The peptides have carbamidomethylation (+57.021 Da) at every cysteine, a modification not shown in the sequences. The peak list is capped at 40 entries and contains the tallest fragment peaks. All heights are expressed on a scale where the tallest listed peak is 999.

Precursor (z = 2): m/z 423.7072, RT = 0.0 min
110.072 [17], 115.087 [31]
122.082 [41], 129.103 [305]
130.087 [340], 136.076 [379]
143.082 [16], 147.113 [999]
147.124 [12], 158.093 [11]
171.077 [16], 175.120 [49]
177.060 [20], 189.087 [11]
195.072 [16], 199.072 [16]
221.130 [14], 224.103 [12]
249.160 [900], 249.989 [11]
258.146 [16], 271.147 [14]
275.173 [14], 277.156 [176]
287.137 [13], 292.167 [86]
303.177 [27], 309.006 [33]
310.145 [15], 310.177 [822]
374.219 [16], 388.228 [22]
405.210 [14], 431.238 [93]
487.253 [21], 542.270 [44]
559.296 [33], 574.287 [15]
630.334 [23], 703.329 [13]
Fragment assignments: 175.12 [y1 +R], 303.18 [y3 +GA], 374.22 [y4 +A], 431.24 [y5 +G], 559.30 [y6 +Q], 630.33 [y7 +A], 158.09 [y1-NH3], 542.27 [y6-NH3], 199.07 [b2-H2O], 189.09 [a2]
Candidate: ESAQGAGAR - very likely
PTMs: none
Elemental formula: C32H55N13O14
Monoisotopic mass: 845.3991 Da
Precursor mass error: +0.8 ppm
Share of listed intensity explained: 7%
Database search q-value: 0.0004
Measured neutral mass: 845.400 Da

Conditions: Digest: trypsin. Mass spectrometer Orbitrap Fusion Lumos, fragmentation HCD.